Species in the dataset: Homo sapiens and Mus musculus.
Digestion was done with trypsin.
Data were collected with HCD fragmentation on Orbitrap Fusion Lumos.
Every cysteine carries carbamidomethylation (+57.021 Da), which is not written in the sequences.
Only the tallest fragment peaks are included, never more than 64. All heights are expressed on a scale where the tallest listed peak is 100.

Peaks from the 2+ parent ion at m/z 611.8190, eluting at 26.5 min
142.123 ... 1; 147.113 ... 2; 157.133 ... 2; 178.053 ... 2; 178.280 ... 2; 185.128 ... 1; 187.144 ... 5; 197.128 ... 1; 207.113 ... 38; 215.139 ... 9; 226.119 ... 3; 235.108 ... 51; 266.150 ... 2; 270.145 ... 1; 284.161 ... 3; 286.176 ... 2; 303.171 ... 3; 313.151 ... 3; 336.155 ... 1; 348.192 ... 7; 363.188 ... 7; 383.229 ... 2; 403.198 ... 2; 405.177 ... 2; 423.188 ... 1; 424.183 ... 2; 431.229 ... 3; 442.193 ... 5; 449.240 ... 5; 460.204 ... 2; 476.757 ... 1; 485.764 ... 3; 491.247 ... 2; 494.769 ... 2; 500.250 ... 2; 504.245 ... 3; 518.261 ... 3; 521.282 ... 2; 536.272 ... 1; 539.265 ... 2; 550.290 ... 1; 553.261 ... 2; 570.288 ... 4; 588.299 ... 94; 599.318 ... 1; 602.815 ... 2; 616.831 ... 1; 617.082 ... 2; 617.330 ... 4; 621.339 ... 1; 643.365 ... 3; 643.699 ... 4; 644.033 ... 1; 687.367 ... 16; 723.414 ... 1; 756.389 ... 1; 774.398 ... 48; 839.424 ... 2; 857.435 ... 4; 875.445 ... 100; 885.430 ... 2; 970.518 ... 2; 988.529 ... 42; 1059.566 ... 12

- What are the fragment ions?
  y1 +K = 147.113 | y3 +SE = 363.188 | y4 +Q = 491.247 | y5 +P = 588.299 | y6 +V = 687.367 | y7 +S = 774.398 | y8 +T = 875.445 | y9 +I = 988.529 | y9(2+) = 494.769 | y10 +A = 1059.566 | b2 +YA = 235.108 | b3 +I = 348.192 | b4 +T = 449.240 | b5 +S = 536.272 | y5-18 = 570.288 | y7-18 = 756.389 | y8-18 = 857.435 | y9-18 = 970.518 | y9-18(2+) = 485.764 | y10-18(2+) = 521.282 | b4-18 = 431.229 | b5-18 = 518.261 | b6-18 = 617.330 | a2 = 207.113 | precursor-18(2+) = 602.815 | int(AI-28) = 157.133 | int(AI) = 185.128 | int(IT-28) = 187.144 | int(VP) = 197.128 | int(IT) = 215.139 | int(PQ) = 226.119 | int(SVP-18) = 266.150 | int(SVP) = 284.161 | int(AIT) = 286.176 | int(PQS) = 313.151 | int(PQSE) = 442.193

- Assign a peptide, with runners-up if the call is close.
  YAITSVPQSEK [almost certain, 99%]

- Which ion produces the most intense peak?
  m/z 875.445 is due to y8, that is, the last 8 residues (TSVPQSEK), charge 1+.

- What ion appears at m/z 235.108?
  The peak at m/z 235.108 is the ion b2, which here means the first 2 residues (YA), charge 1+.

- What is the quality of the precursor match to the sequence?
  From the calculated m/z, 611.8193, an error of -0.5 ppm follows.